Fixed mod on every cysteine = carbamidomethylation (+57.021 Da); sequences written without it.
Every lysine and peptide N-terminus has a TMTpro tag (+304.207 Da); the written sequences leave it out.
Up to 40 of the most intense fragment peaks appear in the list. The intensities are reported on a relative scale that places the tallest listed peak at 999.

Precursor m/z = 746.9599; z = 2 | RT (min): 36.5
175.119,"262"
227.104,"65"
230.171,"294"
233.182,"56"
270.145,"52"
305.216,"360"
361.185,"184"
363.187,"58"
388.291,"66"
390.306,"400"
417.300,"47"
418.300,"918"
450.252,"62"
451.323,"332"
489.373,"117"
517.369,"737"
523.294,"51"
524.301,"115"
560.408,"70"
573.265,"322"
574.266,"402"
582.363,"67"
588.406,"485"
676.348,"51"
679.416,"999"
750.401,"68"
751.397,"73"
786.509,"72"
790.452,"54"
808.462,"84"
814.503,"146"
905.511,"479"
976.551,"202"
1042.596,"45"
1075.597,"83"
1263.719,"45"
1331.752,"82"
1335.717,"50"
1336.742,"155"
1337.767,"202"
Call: LVAPEPMK
Match confidence: high
Monoisotopic mass: 1491.8980 Da
Precursor error: +4.8 ppm
Intensity explained: 67%
Bond coverage: 7 of 7
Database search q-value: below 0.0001
Protein match: N-terminal EF-hand calcium-binding protein 2 (Necab2, Q91ZP9)
Measured neutral mass: 1491.905 Da
Residues the ladder does not order: none
Annotated peaks:
m/z 451.323: y1
m/z 582.363: y2
m/z 679.416: y3
m/z 808.462: y4
m/z 905.511: y5
m/z 976.551: y6
m/z 418.300: b1
m/z 517.369: b2
m/z 588.406: b3
m/z 814.503: b5
m/z 1042.596: b7
m/z 790.452: y4-H2O
m/z 390.306: a1
m/z 489.373: a2
m/z 560.408: a3
m/z 786.509: a5
m/z 227.104: int PE
m/z 305.216: whole tag

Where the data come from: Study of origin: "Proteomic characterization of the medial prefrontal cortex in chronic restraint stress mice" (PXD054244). Taxonomy: Mus musculus. Conditions of this sample: material: medial prefrontal cortex. The proteins had been digested by trypsin. Source instrument: Orbitrap Fusion Lumos.